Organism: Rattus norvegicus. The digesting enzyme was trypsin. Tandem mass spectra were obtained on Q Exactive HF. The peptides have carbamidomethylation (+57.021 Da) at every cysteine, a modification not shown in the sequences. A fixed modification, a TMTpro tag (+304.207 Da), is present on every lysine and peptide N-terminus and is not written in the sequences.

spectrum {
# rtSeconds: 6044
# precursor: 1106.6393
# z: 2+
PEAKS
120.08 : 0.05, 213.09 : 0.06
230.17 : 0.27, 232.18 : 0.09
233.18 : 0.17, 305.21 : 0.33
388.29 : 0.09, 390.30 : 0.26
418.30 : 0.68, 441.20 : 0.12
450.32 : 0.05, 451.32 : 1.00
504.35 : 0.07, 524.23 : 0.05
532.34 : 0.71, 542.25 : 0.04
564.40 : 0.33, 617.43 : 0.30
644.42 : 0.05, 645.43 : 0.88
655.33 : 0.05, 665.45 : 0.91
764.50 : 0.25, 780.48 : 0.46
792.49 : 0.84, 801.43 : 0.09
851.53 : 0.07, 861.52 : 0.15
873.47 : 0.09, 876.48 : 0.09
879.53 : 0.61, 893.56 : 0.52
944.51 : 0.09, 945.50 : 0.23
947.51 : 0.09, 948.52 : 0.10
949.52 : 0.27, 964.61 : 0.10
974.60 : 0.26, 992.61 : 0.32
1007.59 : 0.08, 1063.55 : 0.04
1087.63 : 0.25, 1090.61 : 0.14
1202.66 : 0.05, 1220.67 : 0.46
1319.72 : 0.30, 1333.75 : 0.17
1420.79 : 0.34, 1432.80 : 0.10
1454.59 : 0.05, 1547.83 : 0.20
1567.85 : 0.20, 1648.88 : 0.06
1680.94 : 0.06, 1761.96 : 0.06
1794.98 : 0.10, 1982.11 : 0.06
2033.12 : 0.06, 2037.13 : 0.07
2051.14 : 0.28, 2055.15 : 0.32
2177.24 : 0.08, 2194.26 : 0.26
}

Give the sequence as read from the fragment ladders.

Neutral mass 2211.264 Da (precursor m/z 1106.6393, 2+).

Start at 19.018 (water plus a proton) and follow the y series from the C-terminus:
y1 451.32: +432.30 = K(+304.21)
y2 564.40: +113.08 = L/I
y3 665.45: +101.05 = T
y4 780.48: +115.03 = D
y5 893.56: +113.08 = L/I
y? 1220.67: +327.11 = residues left unassigned
y? 1333.75: +113.08 = L/I
y? 1420.79: +87.04 = S
y? 1567.85: +147.06 = F
y? 1680.94: +113.09 = L/I
y? 1794.98: +114.04 = N
Spacing between the final y ion and MH+: 417.29 = L/I with the terminal +304.21

b ladder from the N-terminus, baseline proton = 1.007:
b1 418.30: +417.29 = L/I with the terminal +304.21
b2 532.34: +114.04 = N
b3 645.43: +113.09 = L/I
b4 792.49: +147.06 = F
b5 879.53: +87.04 = S
b6 992.61: +113.08 = L/I
b? 1319.72: +327.11 = residues left unassigned
b? 1432.80: +113.08 = L/I
b? 1547.83: +115.03 = D
b? 1648.88: +101.05 = T
b? 1761.96: +113.08 = L/I
MH+ minus water minus the last b ion: 432.30 = K(+304.21)

Putting the steps together: LNLFSL[327.11 Da]LDTLK. This is not a full sequence. Any L could be I.

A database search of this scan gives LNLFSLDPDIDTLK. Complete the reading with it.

327.11 = DPD (calculated 327.107)
Peptide mass: 2211.265 Da (calculated).

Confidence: 0.99
Ions assigned:
451.32	y1+ +K
564.40	y2+ +L
665.45	y3+ +T
780.48	y4+ +D
893.56	y5+ +I
1220.67	y8+ +DPD
1333.75	y9+ +L
1420.79	y10+ +S
1567.85	y11+ +F
1680.94	y12+ +L
1794.98	y13+ +N
418.30	b1+ +L
532.34	b2+ +N
645.43	b3+ +L
792.49	b4+ +F
879.53	b5+ +S
992.61	b6+ +L
1319.72	b9+ +DPD
1432.80	b10+ +I
1547.83	b11+ +D
1648.88	b12+ +T
1761.96	b13+ +L
1087.63	y7-H2O+
1202.66	y8-H2O+
861.52	b5-H2O+
974.60	b6-H2O+
1090.61	b7-NH3+
390.30	a1+
504.35	a2+
617.43	a3+
764.50	a4+
851.53	a5+
964.61	a6+
213.09	DP internal
441.20	LDPD internal
542.25	PDIDT internal
655.33	PDIDTL internal
120.08	imm F
305.21	intact tag